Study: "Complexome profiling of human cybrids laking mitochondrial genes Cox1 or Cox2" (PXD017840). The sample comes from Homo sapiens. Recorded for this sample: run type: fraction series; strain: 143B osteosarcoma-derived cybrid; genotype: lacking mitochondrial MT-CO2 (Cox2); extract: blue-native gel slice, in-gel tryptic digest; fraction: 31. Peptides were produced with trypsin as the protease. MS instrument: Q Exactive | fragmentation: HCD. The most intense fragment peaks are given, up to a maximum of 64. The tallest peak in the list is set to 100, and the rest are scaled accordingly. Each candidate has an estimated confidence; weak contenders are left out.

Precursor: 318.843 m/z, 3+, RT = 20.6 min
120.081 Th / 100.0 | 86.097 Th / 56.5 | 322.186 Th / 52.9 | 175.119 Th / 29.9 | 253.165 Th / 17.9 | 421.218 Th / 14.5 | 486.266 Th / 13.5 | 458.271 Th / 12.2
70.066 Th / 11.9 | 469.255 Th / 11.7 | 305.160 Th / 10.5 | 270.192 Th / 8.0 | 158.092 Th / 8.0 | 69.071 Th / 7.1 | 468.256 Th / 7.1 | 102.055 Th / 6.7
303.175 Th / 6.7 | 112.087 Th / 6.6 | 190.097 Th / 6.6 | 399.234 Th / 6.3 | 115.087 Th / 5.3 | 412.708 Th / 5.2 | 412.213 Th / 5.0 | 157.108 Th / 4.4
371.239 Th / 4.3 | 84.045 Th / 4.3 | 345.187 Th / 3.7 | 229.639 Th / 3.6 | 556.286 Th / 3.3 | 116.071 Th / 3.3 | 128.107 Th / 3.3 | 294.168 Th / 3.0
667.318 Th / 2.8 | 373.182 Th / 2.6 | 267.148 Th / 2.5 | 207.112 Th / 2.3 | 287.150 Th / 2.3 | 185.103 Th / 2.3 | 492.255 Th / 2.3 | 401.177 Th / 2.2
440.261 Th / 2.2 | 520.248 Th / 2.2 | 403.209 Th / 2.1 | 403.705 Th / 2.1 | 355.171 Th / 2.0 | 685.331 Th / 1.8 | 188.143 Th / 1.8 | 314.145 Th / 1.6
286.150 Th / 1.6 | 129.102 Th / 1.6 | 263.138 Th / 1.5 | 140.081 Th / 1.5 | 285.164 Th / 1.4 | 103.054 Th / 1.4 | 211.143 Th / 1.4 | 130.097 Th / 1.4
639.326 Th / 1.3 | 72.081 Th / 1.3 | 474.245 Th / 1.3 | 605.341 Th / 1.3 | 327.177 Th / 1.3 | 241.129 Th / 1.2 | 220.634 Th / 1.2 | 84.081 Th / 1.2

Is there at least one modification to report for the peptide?
No, there is none to report.

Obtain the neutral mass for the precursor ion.
953.507 Da. Working: subtract the proton mass 1.00728 from the m/z, then multiply by 3.

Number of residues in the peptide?
A total of 7 residues.

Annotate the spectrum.
mz,ion
84.045,imm(E-H2O)
86.097,imm(L/I)
102.055,imm(E)
112.087,imm(R-NH3)
120.081,imm(F)
157.108,y1-H2O
158.092,y1-NH3
175.119,y1
253.165,b2-NH3
270.192,b2
286.150,internal RE
305.160,y2-NH3
322.186,y2
355.171,internal RES-H2O
371.239,a3
373.182,internal RES
399.234,b3
412.213,y6-H2O^2
412.708,y6-NH3^2
421.218,y6^2
458.271,a4
468.256,b4-H2O
469.255,y3
486.266,b4
520.248,internal RESF
556.286,y4
667.318,y5-H2O
685.331,y5

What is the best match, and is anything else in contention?
IRESFFR (99%)

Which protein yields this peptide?
Cytochrome b-c1 complex subunit 8 (UQCRQ, O14949), residues 42 to 48.

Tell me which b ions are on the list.
b2, b3 and b4.